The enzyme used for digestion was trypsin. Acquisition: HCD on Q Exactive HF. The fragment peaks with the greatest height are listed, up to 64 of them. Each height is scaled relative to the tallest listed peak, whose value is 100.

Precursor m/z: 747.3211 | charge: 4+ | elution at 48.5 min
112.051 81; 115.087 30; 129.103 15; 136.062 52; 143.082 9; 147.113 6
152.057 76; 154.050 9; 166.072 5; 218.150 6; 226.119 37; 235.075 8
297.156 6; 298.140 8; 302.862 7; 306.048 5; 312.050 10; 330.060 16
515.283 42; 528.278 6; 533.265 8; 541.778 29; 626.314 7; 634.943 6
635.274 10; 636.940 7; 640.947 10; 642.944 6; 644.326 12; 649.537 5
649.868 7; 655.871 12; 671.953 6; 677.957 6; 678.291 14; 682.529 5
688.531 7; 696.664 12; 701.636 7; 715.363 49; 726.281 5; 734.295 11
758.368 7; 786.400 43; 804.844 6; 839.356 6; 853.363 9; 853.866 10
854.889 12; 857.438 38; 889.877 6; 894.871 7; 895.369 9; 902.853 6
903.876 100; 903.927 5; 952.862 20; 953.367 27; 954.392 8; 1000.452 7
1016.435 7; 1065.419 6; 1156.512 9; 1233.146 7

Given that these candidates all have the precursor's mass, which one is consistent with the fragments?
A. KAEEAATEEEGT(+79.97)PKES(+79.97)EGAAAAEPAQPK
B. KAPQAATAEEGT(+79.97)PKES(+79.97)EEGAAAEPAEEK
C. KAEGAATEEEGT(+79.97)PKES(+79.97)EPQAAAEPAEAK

Answer: C, KAEGAATEEEGT(+79.97)PKES(+79.97)EPQAAAEPAEAK.

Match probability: 0.90
Other contenders: KAEGAAT(+79.97)EEEGTPKES(+79.97)EPQAAAEPAEAK (confidence 0.05)
Peak identities, taking the likeliest candidate:
b17-H3PO4++	903.876
y7	715.363
y8	786.400
y5	515.283
y9	857.438
int(PQ)	226.119
int(AA-CO)	115.087
y11++	541.778
b17++ M+1	953.367
b17++	952.862
y1-H2O	129.103
y6	644.326
b20+++	734.295
int(AA)	143.082
b12-H3PO4	1156.512
int(AEP)	298.140
y11-NH3++	533.265
b8	758.368
y6-H2O	626.314
y2	218.150
b16-H3PO4++	839.356
int(PQA)	297.156
b6	528.278
b15++	804.844
b19++	1065.419
y1	147.113